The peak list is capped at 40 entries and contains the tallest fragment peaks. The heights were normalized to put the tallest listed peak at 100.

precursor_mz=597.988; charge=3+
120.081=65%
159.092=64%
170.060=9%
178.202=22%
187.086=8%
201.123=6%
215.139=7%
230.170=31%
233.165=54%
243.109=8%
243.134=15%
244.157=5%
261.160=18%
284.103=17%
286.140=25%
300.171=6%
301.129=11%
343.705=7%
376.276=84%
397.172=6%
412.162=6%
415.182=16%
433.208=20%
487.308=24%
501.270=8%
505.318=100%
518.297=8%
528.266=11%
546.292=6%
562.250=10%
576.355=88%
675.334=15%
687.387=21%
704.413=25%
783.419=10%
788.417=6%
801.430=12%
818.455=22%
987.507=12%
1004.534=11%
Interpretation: FLGDIEIWNQAEK(tmt) (prob. 99%)
Formula: C80[13C]4H127N18[15N]O24; Theoretical neutral mass: 1790.9406 Da; Bonds covered: 10 of 12; Organism: Mus musculus; Neutral mass: 1790.942 Da; Order not fixed by the main ion series: F1-L2, G3-D4
Peaks accounted for: 120.081 -> imm F | 159.092 -> imm W | 215.139 -> int IE-CO | 230.170 -> whole tag | 233.165 -> a2 | 243.109 -> int NQ | 243.134 -> int IE | 244.157 -> y2-H2O^2 | 261.160 -> b2 | 286.140 -> int LGD | 300.171 -> b3-H2O | 301.129 -> int WN | 343.705 -> y4-H2O^2 | 376.276 -> y1 | 415.182 -> int GDIE | 433.208 -> b4 | 487.308 -> y2-H2O | 505.318 -> y2 | 518.297 -> a5 | 546.292 -> b5 | 576.355 -> y3 | 675.334 -> b6 | 687.387 -> y4-NH3 | 704.413 -> y4 | 788.417 -> b7 | 801.430 -> y5-NH3 | 818.455 -> y5 | 987.507 -> y6-NH3 | 1004.534 -> y6

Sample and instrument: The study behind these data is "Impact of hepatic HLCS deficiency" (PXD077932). The specimen is from Mus musculus. The sample: run type: fraction series; material: liver; genotype: Hlcs floxed; time: 24 h fasted; tmt mix: eGFP-injected control and iCre-injected Hlcs liver knockout; fraction: 2. For digestion, trypsin was used. Fragmentation by HCD; spectra measured on Orbitrap Fusion Lumos.